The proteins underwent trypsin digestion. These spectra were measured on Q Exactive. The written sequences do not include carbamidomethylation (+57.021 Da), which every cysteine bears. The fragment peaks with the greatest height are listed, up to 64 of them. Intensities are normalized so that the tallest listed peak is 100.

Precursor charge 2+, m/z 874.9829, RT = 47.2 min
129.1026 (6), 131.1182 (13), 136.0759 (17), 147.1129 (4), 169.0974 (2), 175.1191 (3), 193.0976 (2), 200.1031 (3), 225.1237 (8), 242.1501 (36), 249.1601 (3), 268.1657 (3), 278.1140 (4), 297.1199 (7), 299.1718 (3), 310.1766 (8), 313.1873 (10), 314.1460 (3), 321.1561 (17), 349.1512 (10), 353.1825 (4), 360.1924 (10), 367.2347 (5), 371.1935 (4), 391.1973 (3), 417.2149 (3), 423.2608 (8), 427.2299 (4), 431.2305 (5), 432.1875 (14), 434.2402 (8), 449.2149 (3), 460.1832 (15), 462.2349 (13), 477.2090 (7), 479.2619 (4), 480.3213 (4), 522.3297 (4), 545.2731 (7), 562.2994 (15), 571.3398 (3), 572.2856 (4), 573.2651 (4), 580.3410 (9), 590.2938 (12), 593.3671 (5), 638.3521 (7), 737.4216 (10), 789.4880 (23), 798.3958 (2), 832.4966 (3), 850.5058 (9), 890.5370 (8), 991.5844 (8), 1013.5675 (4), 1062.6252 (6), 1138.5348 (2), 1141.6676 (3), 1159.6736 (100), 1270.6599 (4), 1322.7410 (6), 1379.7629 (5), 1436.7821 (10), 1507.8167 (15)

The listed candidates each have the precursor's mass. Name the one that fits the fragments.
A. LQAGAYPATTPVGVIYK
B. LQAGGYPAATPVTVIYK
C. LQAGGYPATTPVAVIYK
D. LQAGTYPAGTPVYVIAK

Candidate C.

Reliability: 99%
Peak assignments:
m/z 129.1026: y1-H2O
m/z 136.0759: imm. Y
m/z 147.1129: y1
m/z 169.0974: int. PA
m/z 200.1031: int. QA
m/z 225.1237: b2-NH3
m/z 242.1501: b2
m/z 268.1657: int. PVA
m/z 278.1140: int. GGY
m/z 310.1766: y2
m/z 313.1873: b3
m/z 314.1460: int. QAGG
m/z 349.1512: int. AGGY
m/z 353.1825: b4-NH3
m/z 367.2347: int. PVAV
m/z 371.1935: int. PATT
m/z 423.2608: y3
m/z 427.2299: b5
m/z 480.3213: int. PVAVI
m/z 522.3297: y4
m/z 562.2994: a6
m/z 571.3398: y11-H2O 2+
m/z 572.2856: b6-H2O
m/z 573.2651: b6-NH3
m/z 580.3410: y11 2+
m/z 590.2938: b6
m/z 593.3671: y5
m/z 789.4880: y7
m/z 890.5370: y8
m/z 991.5844: y9
m/z 1062.6252: y10
m/z 1141.6676: y11-H2O
m/z 1159.6736: y11
m/z 1322.7410: y12
m/z 1379.7629: y13
m/z 1436.7821: y14
m/z 1507.8167: y15